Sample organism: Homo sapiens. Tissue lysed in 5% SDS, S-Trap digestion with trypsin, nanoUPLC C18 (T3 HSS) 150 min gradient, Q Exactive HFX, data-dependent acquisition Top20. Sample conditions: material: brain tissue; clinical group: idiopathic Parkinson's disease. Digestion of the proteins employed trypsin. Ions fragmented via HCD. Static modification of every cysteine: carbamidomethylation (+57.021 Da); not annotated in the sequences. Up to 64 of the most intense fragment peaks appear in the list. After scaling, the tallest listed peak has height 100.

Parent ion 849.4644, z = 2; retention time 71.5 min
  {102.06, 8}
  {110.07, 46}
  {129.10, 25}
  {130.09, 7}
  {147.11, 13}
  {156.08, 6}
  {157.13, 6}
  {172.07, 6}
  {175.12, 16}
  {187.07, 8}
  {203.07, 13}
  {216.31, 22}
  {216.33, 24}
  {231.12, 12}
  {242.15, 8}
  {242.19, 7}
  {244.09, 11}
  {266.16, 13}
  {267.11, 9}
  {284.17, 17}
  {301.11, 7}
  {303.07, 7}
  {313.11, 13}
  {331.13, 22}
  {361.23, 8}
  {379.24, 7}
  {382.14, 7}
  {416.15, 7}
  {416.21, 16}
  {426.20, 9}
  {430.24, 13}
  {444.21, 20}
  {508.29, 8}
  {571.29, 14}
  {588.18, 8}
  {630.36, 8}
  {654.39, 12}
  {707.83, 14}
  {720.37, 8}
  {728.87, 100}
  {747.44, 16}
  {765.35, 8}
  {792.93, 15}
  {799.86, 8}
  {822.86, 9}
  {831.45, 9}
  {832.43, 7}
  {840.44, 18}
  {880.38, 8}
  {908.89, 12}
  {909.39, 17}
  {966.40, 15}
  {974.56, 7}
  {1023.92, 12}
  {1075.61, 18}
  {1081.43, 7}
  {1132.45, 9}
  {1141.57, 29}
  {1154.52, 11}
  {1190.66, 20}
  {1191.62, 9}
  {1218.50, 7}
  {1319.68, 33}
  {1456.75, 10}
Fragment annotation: 102.06 is Imm-E, 110.07 is Imm-H, 175.12 is y1, 242.19 is b2, 313.11 is internal-DTN-H2O, 331.13 is internal-DTN, 361.23 is b3-H2O, 379.24 is b3, 382.14 is internal-HED, 444.21 is internal-DTNL, 508.29 is b4, 720.37 is y13-NH3(2+), 728.87 is y13(2+), 747.44 is y7, 792.93 is y14(2+), 974.56 is y9, 1075.61 is y10, 1190.66 is y11, 1319.68 is y12, 1456.75 is y13
Assignment: LKHEDTNLASSTLLR (confidence 0.80); or LKHEDTNLASSTIIR (confidence 0.15)
Measured neutral mass: 1696.914 Da